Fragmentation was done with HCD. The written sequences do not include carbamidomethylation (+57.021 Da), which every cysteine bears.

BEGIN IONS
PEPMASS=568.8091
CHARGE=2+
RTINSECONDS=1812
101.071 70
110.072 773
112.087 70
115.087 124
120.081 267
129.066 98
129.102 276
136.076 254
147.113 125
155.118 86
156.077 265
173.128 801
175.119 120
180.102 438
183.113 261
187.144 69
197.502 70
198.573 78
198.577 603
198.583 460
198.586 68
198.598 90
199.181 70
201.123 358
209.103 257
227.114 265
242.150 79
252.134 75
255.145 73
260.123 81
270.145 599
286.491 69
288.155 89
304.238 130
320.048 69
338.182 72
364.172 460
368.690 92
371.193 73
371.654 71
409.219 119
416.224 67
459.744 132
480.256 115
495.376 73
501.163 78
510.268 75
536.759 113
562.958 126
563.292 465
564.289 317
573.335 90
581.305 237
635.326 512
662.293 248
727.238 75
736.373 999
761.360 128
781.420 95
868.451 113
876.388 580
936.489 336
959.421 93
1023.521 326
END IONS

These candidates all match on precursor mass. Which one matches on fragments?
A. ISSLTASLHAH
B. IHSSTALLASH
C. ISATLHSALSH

ISSLTASLHAH, option A.

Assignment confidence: 99%
Marked peaks: 110.07 is H immonium; 156.08 is y1+; 173.13 is a2+; 183.11 is b2-H2O+; 201.12 is b2+; 209.10 is y2-H2O+; 227.11 is y2+; 260.12 is internal-TAS; 270.15 is b3-H2O+; 288.16 is b3+; 338.18 is internal-SLH; 364.17 is y3+; 368.69 is y7++; 409.22 is internal-ASLH; 416.22 is y8-H2O++; 459.74 is y9-H2O++; 564.29 is y5+; 635.33 is y6+; 736.37 is y7+; 936.49 is y9+; 1023.52 is y10+